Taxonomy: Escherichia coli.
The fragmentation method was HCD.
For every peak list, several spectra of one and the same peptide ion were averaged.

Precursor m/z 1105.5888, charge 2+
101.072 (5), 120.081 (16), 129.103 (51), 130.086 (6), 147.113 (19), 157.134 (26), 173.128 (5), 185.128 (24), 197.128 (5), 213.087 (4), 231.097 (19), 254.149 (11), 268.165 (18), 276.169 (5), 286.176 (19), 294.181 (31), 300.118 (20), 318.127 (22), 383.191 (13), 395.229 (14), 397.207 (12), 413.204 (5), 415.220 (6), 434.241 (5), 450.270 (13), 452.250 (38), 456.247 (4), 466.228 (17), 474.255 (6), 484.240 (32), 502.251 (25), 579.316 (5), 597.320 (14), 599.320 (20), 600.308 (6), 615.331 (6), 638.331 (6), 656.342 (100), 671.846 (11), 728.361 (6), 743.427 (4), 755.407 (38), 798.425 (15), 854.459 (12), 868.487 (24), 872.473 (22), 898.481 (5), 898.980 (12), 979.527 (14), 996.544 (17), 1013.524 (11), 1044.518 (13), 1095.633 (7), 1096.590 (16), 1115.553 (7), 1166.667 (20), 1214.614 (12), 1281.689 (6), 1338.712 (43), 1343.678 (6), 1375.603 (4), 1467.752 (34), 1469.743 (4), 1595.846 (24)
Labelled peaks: [(147.113, "y1"), (294.181, "y2"), (395.229, "y3"), (452.250, "y4"), (599.320, "y5"), (656.342, "y6"), (755.407, "y7"), (868.487, "y8"), (996.544, "y9"), (1095.633, "y10"), (1166.667, "y11"), (1281.689, "y12"), (1338.712, "y13"), (1467.752, "y14"), (1595.846, "y15"), (798.425, "y15++"), (898.481, "y17++"), (1013.524, "y19++"), (185.128, "b2"), (286.176, "b3"), (415.220, "b4"), (502.251, "b5"), (615.331, "b6"), (743.427, "b7"), (872.473, "b8"), (1044.518, "b10"), (1115.553, "b11"), (1214.614, "b12"), (671.846, "b13++"), (129.103, "y1-H2O"), (130.086, "y1-NH3"), (276.169, "y2-H2O"), (434.241, "y4-H2O"), (638.331, "y6-H2O"), (979.527, "y9-NH3"), (268.165, "b3-H2O"), (397.207, "b4-H2O"), (484.240, "b5-H2O"), (597.320, "b6-H2O"), (854.459, "b8-H2O"), (157.134, "a2"), (474.255, "a5"), (1096.590, "precursor-H2O++"), (213.087, "int TE-H2O"), (231.097, "int TE"), (300.118, "int TES-H2O"), (318.127, "int TES"), (101.072, "imm. Q"), (120.081, "imm. F"), (898.980, "y17++ 13C")]
Peptide call: AITESLKEGDAVQLVGFGTFK
ID confidence: 99%
Mods: none
Explained intensity: 90%
Cleavages seen: 19 of 20
Protein: DNA-binding protein HU-alpha (hupA, P0ACF0)
Residues: 31-51
Species: Escherichia coli